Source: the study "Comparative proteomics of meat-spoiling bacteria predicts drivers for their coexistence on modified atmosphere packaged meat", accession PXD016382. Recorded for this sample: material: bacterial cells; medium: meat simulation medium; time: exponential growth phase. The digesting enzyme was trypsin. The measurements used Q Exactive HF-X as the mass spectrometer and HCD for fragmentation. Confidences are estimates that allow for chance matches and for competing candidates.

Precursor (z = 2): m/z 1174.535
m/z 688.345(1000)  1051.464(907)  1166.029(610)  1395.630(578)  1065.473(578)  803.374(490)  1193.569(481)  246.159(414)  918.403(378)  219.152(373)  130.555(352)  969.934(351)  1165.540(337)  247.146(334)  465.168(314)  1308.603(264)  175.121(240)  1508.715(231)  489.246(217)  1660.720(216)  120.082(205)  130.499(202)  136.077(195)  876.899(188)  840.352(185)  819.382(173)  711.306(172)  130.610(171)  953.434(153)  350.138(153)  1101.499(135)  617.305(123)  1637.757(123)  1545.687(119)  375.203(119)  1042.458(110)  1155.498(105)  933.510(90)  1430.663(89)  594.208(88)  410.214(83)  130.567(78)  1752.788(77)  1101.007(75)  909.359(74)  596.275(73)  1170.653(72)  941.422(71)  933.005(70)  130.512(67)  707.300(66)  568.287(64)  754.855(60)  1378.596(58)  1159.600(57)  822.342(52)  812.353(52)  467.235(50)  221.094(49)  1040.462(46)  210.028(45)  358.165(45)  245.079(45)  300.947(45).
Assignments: y1 +R = 175.121, y2 +A = 246.159, y3 +E = 375.203, y4 +N = 489.246, y5 +Q = 617.305, y6 +A = 688.345, y7 +D = 803.374, y8 +D = 918.403, y9 +F = 1065.473, y10 +K = 1193.569, y11 +D = 1308.603, y12 +S = 1395.630, y13 +L = 1508.715, y13²⁺ = 754.855, y14 +E = 1637.757, y14²⁺ = 819.382, y15 +D = 1752.788, y15²⁺ = 876.899, y16²⁺ +E = 941.422, y17²⁺ +G = 969.934, y18²⁺ +Y = 1051.464, y19²⁺ +V = 1101.007, b2 +FV = 247.146, b3 +Y = 410.214, b4 +G = 467.235, b5 +E = 596.275, b6 +D = 711.306, b7 +E = 840.352, b8 +L = 953.434, b9 +S = 1040.462, b10 +D = 1155.498, b12 +KF = 1430.663, b13 +D = 1545.687, b14 +D = 1660.720, y12-NH3 = 1378.596, y18-H2O²⁺ = 1042.458, b7-H2O = 822.342, a2 = 219.152, a5 = 568.287, a7 = 812.353, precursor-NH3²⁺ = 1166.029, YG internal = 221.094, ED internal = 245.079, YGE internal = 350.138, DEL internal = 358.165, YGED internal = 465.168, immonium F = 120.082, immonium Y = 136.077, y19²⁺ iso1 = 1101.499
Best candidate: FVYGEDELSDKFDDAQNEAR
Match confidence: 99%
PTMs: none | Elemental formula: C101H146N26O39 | Calculated monoisotopic mass: 2347.0240 Da | Order taken from the database: none